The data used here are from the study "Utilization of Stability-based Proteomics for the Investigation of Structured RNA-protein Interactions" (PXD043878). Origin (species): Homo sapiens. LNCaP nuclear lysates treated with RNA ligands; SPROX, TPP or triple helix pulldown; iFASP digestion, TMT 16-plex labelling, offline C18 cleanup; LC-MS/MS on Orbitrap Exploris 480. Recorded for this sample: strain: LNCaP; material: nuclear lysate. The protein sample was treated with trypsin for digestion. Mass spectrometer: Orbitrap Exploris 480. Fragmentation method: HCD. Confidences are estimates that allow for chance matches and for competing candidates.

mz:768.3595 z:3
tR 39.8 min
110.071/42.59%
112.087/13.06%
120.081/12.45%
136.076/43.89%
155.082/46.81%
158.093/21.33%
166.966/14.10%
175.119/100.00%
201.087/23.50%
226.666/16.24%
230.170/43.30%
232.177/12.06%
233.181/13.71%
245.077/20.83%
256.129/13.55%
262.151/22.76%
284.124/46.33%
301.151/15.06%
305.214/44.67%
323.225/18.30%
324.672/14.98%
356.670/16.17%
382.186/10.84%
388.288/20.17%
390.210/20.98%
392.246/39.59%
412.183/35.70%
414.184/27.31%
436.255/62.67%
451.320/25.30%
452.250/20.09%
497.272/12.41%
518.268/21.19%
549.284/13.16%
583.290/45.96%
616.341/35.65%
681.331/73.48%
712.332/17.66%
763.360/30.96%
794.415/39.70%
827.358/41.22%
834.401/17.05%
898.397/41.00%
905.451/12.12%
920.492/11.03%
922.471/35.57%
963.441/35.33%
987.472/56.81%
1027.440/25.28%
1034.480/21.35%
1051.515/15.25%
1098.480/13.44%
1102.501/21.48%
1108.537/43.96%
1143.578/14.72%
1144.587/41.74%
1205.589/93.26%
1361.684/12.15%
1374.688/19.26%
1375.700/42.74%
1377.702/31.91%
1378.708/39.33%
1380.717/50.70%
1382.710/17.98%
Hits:
#1 (tmtpro)-MM(ox)EDAEAPGEQLYQQSR [moderate, 80%]
#2 (tmtpro)-M(ox)MEDAEAPGEQLYQQSR [very low, 15%]
Fragment assignments under the best match: y1 at 175.119; y2 at 262.151; y3 at 390.210; y4 at 518.268; y5 at 681.331; y6 at 794.415; y7 at 922.471; y8 at 1051.515; y9 at 1108.537; y10 at 1205.589; b1 at 436.255; b2 at 583.290; b3 at 712.332; b4 at 827.358; b5 at 898.397; b6 at 1027.440; b7 at 1098.480; y1-17 at 158.093; y7-17 at 905.451; b4-64 at 763.360; b5-64 at 834.401; b6-64 at 963.441; b7-64 at 1034.480; internal PG at 155.082; internal AE at 201.087; internal ED at 245.077; internal PGE at 284.124; internal PGEQ at 412.183; imm(R-17) at 112.087; imm(Y) at 136.076; whole tag at 305.214